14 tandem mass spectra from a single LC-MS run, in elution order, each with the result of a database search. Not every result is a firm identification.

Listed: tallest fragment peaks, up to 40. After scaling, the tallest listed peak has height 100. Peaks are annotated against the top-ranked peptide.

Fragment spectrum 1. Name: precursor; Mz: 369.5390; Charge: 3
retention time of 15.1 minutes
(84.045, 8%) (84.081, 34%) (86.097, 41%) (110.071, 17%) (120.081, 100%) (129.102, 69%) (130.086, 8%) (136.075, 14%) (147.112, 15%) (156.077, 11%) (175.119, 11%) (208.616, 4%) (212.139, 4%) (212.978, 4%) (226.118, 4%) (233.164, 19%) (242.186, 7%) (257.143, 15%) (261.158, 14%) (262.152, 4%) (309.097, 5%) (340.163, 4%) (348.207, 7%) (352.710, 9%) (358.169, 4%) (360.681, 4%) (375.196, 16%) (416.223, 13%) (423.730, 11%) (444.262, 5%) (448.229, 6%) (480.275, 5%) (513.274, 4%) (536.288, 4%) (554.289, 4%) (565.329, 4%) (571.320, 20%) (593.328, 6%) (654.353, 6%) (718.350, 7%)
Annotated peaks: {"y1 +K": 147.112, "y3 +NN": 375.196, "y5 +PV": 571.320, "y6 +M[Oxidation]": 718.350, "y8(2+) +LK": 480.275, "b2 +FL": 261.158, "b4 +KM[Oxidation]": 536.288, "b7(2+) +PVN": 423.730, "y1-H2O": 129.102, "y1-NH3": 130.086, "y3-NH3": 358.169, "y5-NH3": 554.289, "y6-CH4SO": 654.353, "a2": 233.164, "parent-CH4SO(3+)": 348.207, "internal LK": 242.186, "imm(K-NH3)": 84.081, "imm(L/I)": 86.097, "imm(F)": 120.081}
Possible peptides:
1) FLKM[Oxidation]PVNNK | 0.99
Elemental formula: C50H83N13O13S
Protein match: Glutathione S-transferase (GSTM3, Q2KIV8)
Measured neutral mass: 1105.595 Da
Residues the ladder does not order: P5-V6

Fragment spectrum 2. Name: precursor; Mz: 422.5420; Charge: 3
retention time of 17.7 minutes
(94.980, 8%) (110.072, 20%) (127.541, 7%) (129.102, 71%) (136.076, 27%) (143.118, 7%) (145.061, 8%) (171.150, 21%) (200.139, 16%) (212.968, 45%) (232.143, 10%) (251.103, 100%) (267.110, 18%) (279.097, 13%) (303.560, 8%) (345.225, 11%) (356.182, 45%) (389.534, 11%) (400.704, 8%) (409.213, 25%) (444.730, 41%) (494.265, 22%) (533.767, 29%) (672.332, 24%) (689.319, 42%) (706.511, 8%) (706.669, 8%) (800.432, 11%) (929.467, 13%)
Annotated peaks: {"y6": 689.319, "y7(2+) +K": 409.213, "y8(2+) +A": 444.730, "y9(2+) +V": 494.265, "b2 +DY": 279.097, "a2": 251.103, "internal AK": 200.139, "imm(Y)": 136.076}
Possible peptides:
1) DYVAKGEDVNR | 0.90
Elemental formula: C53H84N16O20
Protein match: Myotrophin (MTPN, Q3T0F7)
Measured neutral mass: 1264.604 Da
Residues the ladder does not order: D1-Y2, G6-R11

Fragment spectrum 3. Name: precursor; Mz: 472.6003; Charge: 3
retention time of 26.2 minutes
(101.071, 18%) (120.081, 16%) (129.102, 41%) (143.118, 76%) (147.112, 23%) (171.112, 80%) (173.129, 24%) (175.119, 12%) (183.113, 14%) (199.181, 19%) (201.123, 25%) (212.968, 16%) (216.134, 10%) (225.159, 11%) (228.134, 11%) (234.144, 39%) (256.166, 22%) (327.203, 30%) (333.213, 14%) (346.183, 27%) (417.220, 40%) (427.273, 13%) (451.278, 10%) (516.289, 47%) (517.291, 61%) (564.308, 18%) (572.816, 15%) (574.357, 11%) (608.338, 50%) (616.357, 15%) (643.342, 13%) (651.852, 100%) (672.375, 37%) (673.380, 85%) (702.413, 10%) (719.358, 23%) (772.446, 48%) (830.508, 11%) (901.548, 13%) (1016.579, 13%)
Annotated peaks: {"y1 +K": 147.112, "y2 +S": 234.144, "y3 +V": 333.213, "y6 +AGL": 574.357, "y7 +Q": 702.413, "y8 +K": 830.508, "y9 +A": 901.548, "y9(2+)": 451.278, "y10 +D": 1016.579, "y11(2+) +Q": 572.816, "y12(2+) +A": 608.338, "y13(2+) +S": 651.852, "b2 +IS": 201.123, "y1-H2O": 129.102, "y2-H2O": 216.134, "y11-NH3(2+)": 564.308, "y13-NH3(2+)": 643.342, "b2-H2O": 183.113, "a2": 173.129, "imm(Q)": 101.071}
Possible peptides:
1) ISAQDAKQAGLVSK | 0.99
Elemental formula: C60H106N18O21
Measured neutral mass: 1414.779 Da
Residues the ladder does not order: A9-L11
Another precursor seems to contribute: AVVGVVAGGGR (2+), giving b2 171.112, y1 175.119, b4 327.203, y4 346.183, y5 417.220, y6 516.289, y8 672.375

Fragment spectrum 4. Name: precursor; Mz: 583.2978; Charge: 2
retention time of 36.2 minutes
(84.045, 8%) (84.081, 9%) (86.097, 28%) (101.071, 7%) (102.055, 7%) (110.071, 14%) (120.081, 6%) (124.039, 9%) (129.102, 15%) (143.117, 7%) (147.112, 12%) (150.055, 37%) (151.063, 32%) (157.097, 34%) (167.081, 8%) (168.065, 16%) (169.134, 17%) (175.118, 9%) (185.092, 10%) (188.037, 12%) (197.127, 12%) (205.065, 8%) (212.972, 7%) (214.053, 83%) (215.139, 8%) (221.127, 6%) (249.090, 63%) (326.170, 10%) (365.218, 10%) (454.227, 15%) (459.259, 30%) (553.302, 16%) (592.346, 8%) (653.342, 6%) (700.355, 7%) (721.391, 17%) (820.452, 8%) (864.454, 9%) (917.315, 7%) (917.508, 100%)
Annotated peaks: {"y1 +K": 147.112, "y3 +FA": 365.218, "y5 +QV": 592.346, "y6 +E": 721.391, "y7 +V": 820.452, "y8 +P": 917.508, "y8(2+)": 459.259, "b2 +TM[Oxidation]": 249.090, "y1-H2O": 129.102, "b2-CH4SO": 185.092, "internal PVE": 326.170, "internal PVEQ": 454.227, "internal PVEQV": 553.302, "imm(E-H2O)": 84.045, "imm(K-NH3)": 84.081, "imm(Q)": 101.071, "imm(E)": 102.055, "imm(F)": 120.081}
Possible peptides:
1) TM[Oxidation]PVEQVFAK | 0.99
Elemental formula: C52H84N12O16S
Protein match: Receptor-type tyrosine-protein phosphatase F (PTPRF, A7MBJ4)
Measured neutral mass: 1164.581 Da
Residues the ladder does not order: T1-M2, Q6-V7, F8-A9

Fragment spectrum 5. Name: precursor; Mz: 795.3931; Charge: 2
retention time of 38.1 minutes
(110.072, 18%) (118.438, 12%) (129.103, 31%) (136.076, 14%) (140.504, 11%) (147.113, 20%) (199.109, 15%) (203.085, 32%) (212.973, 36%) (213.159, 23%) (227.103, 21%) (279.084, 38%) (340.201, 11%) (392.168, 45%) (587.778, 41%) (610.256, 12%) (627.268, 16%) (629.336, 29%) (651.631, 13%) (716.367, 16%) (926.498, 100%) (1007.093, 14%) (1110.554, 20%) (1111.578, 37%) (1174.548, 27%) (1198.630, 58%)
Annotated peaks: {"y5": 629.336, "y6 +S": 716.367, "y8 +PL": 926.498, "y11 +GGA": 1111.578, "y12 +S": 1198.630, "b2 +M[Oxidation]M": 279.084, "b3 +L": 392.168}
Possible peptides:
1) M[Oxidation]MLSGGAPLSPQTQR | 0.65
2) MM[Oxidation]LSGGAPLSPQTQR | 0.25
Localization is not certain.
Protein match: long-chain-fatty-acid--CoA ligase (ACSL4, F1MBW3)
Measured neutral mass: 1588.772 Da

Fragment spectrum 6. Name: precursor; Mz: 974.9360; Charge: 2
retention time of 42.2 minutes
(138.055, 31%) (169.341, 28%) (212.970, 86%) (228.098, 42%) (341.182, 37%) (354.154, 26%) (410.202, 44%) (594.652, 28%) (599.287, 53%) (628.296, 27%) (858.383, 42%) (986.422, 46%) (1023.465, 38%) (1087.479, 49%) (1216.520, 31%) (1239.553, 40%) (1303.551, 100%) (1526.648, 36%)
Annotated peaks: {"y5": 599.287, "y10": 986.422, "y11 +T": 1087.479, "y12 +E": 1216.520, "y13 +S": 1303.551, "y13-CH4SO": 1239.553, "b3-H2O": 228.098, "b4-H2O": 341.182}
Possible peptides:
1) ASSIC[Propionamide]ISETGAGSDSFAM[Oxidation]K | 0.90
Elemental formula: C79H129N21O32S2
Protein match: Short/branched chain specific acyl-CoA dehydrogenase, mitochondrial (ACADSB, Q5EAD4)
Measured neutral mass: 1947.857 Da
Residues the ladder does not order: A1-I6, G10-D14, S15-K19

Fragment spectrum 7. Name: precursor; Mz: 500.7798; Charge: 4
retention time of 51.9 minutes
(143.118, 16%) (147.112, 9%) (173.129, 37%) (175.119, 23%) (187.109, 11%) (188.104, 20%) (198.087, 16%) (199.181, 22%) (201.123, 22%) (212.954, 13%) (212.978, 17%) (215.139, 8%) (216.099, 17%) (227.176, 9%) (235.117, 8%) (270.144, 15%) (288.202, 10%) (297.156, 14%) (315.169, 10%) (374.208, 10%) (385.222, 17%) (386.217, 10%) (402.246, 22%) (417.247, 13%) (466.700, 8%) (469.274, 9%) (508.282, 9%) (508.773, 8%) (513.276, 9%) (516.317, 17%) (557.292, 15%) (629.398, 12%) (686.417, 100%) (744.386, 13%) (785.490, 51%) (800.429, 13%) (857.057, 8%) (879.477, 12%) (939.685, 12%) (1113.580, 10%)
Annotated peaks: {"y1 +R": 175.119, "y3 +LE": 417.247, "y7": 879.477, "y8(2+) +H": 508.773, "y9 +P": 1113.580, "y9(2+)": 557.292, "y13(2+)": 800.429, "b2 +LS": 201.123, "b3-H2O": 270.144, "a2": 173.129, "internal IIM[Oxidation]": 374.208}
Possible peptides:
1) LSSLIIIM[Oxidation]PHHVEPLER | 0.90
Elemental formula: C90H150N24O25S
Protein match: Serpin H1 (SERPINH1, Q2KJH6)
Measured neutral mass: 1999.090 Da
Residues the ladder does not order: L1-S2, S3-L4, I5-M8, H11-P14, L15-E16

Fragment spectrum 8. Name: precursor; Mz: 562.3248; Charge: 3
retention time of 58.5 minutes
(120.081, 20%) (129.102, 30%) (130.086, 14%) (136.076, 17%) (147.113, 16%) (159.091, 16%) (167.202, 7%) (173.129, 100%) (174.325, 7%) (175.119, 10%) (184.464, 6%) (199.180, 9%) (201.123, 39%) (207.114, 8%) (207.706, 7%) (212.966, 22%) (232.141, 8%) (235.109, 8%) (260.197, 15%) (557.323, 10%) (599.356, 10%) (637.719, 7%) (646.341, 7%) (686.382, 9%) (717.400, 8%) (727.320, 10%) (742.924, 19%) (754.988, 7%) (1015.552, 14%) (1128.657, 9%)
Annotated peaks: {"y1 +K": 147.113, "y2 +L": 260.197, "y9": 1015.552, "y12(2+) +DKL": 686.382, "y13(2+) +L": 742.924, "b2 +SL": 201.123, "b5 +LDK": 557.323, "y1-H2O": 129.102, "y1-NH3": 130.086, "a2": 173.129}
Possible peptides:
1) SLLDKLSANQQNILK | 0.90
Elemental formula: C73H129N21O24
Protein match: Transmembrane protein 33 (TMEM33, A0ABI0P2V6)
Measured neutral mass: 1683.953 Da
Residues the ladder does not order: S1-L2, D4-K5, S7-I13

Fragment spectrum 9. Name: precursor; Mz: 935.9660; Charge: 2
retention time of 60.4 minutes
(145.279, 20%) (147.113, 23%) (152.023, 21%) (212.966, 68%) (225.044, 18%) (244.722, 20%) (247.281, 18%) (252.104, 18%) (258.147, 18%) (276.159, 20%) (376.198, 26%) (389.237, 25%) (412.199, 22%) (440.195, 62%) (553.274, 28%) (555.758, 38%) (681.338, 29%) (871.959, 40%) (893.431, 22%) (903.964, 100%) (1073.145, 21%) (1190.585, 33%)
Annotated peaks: {"y1 +K": 147.113, "y2 +E": 276.159, "y3 +L": 389.237, "y10": 1190.585, "b3 +[Acetyl]-M[Oxidation]LH": 440.195, "b4 +L": 553.274, "b5 +Q": 681.338, "b9(2+)": 555.758, "y2-H2O": 258.147, "b3-CH4SO": 376.198, "a3": 412.199, "parent-CH4SO(2+)": 903.964}
Possible peptides:
1) [Acetyl]-M[Oxidation]LHLQGPQM[Oxidation]LQMLEK | 0.80
2) [Acetyl]-M[Oxidation]LHLQGPQMLQM[Oxidation]LEK | 0.20
Localization is not certain.
Measured neutral mass: 1869.917 Da

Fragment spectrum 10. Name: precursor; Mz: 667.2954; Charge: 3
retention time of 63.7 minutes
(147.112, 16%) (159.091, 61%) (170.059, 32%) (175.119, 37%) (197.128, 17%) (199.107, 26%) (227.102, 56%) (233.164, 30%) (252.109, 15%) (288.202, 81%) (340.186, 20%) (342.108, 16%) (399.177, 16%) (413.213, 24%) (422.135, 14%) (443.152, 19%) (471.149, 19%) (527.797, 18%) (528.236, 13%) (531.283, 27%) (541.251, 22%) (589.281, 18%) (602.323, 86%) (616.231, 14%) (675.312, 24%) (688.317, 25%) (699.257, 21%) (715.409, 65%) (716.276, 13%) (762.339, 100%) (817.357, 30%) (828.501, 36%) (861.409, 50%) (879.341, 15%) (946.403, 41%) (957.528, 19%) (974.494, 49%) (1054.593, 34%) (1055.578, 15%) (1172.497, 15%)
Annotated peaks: {"y1 +K": 147.112, "y3 +HE": 413.213, "y4 +D": 528.236, "y5 +F": 675.312, "y6 +S": 762.339, "y7 +V": 861.409, "y8 +L": 974.494, "b6": 716.276, "b7 +Y": 879.341, "imm(W)": 159.091}
Possible peptides:
1) WGDEVEYM[Oxidation]LVSFDHEK | 0.99
Elemental formula: C90H126N20O30S
Protein match: Glutamate--cysteine ligase (GCLC, A0A3Q1MN33)
Measured neutral mass: 1998.864 Da
Residues the ladder does not order: W1-E6, H14-E15
Another precursor seems to contribute: GGHFAAFEEPELLAQDIR (3+), giving y1 175.119, b3 252.109, y2 288.202, b4 399.177, y4 531.283, b6 541.251, y5 602.323, b7 688.317, y6 715.409, b8 817.357, b9 946.403, y8 957.528, b11 1172.497

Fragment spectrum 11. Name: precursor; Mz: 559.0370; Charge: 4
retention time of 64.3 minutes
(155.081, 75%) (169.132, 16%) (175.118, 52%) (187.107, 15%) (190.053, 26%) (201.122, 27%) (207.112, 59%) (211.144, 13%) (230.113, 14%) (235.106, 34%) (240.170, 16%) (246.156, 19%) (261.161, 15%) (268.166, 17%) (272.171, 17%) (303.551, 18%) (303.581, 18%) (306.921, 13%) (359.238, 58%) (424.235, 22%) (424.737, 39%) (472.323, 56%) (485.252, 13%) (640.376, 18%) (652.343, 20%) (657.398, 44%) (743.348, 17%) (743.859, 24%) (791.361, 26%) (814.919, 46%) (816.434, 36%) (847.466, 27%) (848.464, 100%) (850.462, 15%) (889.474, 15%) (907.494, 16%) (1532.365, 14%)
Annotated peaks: {"y1 +R": 175.118, "y2 +A": 246.156, "y3 +L": 359.238, "y4 +L": 472.323, "y6 +GQ": 657.398, "y8 +SY": 907.494, "y15(2+)": 814.919, "b3 +AAS": 230.113, "y6-NH3": 640.376, "y8-H2O": 889.474}
Possible peptides:
1) AASFLDPGTHESLSYGQLLAR | 0.90
Elemental formula: C99H153N27O32
Protein match: Epiplakin 1 (EPPK1, A0A3Q1LMV9)
Measured neutral mass: 2232.119 Da
Residues the ladder does not order: A1-S3, F4-D6, P7-L13, S14-Y15, G16-Q17

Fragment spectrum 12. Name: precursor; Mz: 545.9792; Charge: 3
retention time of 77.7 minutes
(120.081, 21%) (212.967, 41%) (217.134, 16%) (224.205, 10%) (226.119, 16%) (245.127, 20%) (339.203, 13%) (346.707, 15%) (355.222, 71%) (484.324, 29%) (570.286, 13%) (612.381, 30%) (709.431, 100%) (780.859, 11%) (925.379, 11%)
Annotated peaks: {"y4": 484.324, "y5 +Q": 612.381, "y6 +P": 709.431, "y6(2+)": 355.222, "b6": 570.286, "y6-NH3(2+)": 346.707, "internal PF-CO": 217.134, "internal PQ": 226.119, "internal PF": 245.127, "internal LPQ": 339.203, "imm(F)": 120.081}
Possible peptides:
1) AGEQLAPFLPQLVPR | 0.90
Elemental formula: C76H122N20O20
Protein match: Proteasome adapter and scaffold protein ECM29 (ECPAS, A0A3Q1MHX1)
Measured neutral mass: 1634.916 Da
Residues the ladder does not order: A1-A6, P7-L9, L12-R15

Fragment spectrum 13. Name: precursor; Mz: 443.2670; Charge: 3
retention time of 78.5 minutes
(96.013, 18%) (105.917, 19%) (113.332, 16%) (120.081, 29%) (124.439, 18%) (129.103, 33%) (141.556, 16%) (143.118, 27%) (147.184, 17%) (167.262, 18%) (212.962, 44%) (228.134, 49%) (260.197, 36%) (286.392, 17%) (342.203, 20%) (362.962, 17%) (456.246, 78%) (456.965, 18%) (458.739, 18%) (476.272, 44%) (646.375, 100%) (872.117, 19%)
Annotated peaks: {"y2 +LK": 260.197, "y4 +SE": 476.272, "y6 +GI": 646.375, "b2 +IN": 228.134, "b4 +ID": 456.246, "y1-H2O": 129.103, "internal IDI": 342.203}
Possible peptides:
1) INIDILGISELK | 0.90
Elemental formula: C60H106N14O19
Measured neutral mass: 1326.779 Da
Residues the ladder does not order: I1-N2, I3-D4, G7-I8, S9-E10, L11-K12

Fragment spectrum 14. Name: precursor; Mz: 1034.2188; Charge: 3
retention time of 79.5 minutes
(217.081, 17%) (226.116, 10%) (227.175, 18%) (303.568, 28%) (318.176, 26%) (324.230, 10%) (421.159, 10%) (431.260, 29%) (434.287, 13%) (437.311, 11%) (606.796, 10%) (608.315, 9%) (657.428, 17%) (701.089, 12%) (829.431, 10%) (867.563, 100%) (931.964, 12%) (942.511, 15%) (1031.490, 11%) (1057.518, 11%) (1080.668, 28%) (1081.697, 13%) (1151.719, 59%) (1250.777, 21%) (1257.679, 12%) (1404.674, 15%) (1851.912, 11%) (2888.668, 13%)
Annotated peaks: {"y3 +GNK": 318.176, "y4 +L": 431.260, "y6 +LI": 657.428, "y8 +PI": 867.563, "y8(2+)": 434.287, "y10 +NV": 1080.668, "y11 +A": 1151.719, "y12 +V": 1250.777, "b2 +LL": 227.175, "b7": 829.431, "b8 +L": 942.511, "b12": 1404.674, "internal ES": 217.081, "internal PIL": 324.230, "internal PILI": 437.311}
Possible peptides:
1) LLESKEELDSLM[Oxidation]TDETVANVPILILGNK | 0.90
Elemental formula: C135H230N32O48S
Protein match: Small COPII coat GTPase SAR1B (SAR1B, Q3T0T7)
Measured neutral mass: 3099.635 Da
Residues the ladder does not order: E3-E7, D9-M12, T13-T16, N19-V20, P21-I22, G26-K28

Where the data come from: Origin (species): Bos taurus. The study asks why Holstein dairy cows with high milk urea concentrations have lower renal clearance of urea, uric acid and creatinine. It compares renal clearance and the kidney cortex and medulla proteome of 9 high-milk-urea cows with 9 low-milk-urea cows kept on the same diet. Recorded for this sample: strain: German Holstein; material: kidney cortex and medulla; medium: total mixed ration, 15% crude protein. Proteins were cut into peptides with trypsin. Note that the instrument was Q Exactive HF.